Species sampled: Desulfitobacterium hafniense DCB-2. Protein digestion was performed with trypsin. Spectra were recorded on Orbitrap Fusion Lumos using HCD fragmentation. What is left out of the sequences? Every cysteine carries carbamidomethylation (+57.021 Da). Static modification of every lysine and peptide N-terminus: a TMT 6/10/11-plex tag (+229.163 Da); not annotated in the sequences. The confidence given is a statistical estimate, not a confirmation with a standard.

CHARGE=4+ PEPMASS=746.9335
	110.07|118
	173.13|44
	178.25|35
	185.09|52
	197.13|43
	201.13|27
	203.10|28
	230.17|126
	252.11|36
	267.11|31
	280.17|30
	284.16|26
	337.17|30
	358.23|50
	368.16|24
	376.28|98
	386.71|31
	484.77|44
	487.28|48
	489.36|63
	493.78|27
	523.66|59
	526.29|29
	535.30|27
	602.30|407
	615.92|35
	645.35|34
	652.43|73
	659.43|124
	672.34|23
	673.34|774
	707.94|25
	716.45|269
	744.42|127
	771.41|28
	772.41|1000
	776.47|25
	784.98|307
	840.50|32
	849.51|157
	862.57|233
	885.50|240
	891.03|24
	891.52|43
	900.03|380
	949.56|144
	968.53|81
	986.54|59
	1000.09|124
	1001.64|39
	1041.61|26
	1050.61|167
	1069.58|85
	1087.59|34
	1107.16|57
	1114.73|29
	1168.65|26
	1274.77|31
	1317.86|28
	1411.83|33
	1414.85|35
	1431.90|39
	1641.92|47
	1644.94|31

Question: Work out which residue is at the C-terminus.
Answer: K (lysine).

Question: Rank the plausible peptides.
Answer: QEDAVITTVTEHNSVLRPLYLK (0.99)

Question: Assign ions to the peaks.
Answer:
mz,ion
376.28,y(1)
489.36,y(2)
652.43,y(3)
862.57,y(5)
615.92,y(8)^2
1317.86,y(9)
659.43,y(9)^2
1431.90,y(10)
716.45,y(10)^2
784.98,y(11)^2
523.66,y(11)^3
849.51,y(12)^2
900.03,y(13)^2
949.56,y(14)^2
1000.09,y(15)^2
1050.61,y(16)^2
1107.16,y(17)^2
358.23,b(1)
487.28,b(2)
602.30,b(3)
673.34,b(4)
772.41,b(5)
885.50,b(6)
986.54,b(7)
1087.59,b(8)
1001.64,y(6)-NH3
1114.73,y(7)-NH3
707.94,y(10)-NH3^2
776.47,y(11)-NH3^2
840.50,y(12)-H2O^2
891.03,y(13)-H2O^2
891.52,y(13)-NH3^2
1041.61,y(16)-H2O^2
968.53,b(7)-H2O
1069.58,b(8)-H2O
1168.65,b(9)-H2O
645.35,a(4)
744.42,a(5)
173.13,int. TV-CO
185.09,int. TT-H2O
201.13,int. TV
203.10,int. TT
252.11,int. HN
267.11,int. EH
368.16,int. TEH
110.07,imm. H
230.17,tag ion

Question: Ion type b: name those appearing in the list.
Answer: b1, b2, b3, b4, b5, b6, b7 and b8.

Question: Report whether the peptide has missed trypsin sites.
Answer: No missed cleavages.

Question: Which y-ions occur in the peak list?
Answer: y1, y2, y3, y5, y8, y9, y10, y11, y12, y13, y14, y15, y16 and y17.

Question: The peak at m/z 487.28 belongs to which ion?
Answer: The identity of the m/z 487.28 peak is b(2): the first 2 residues (QE), charge 1+.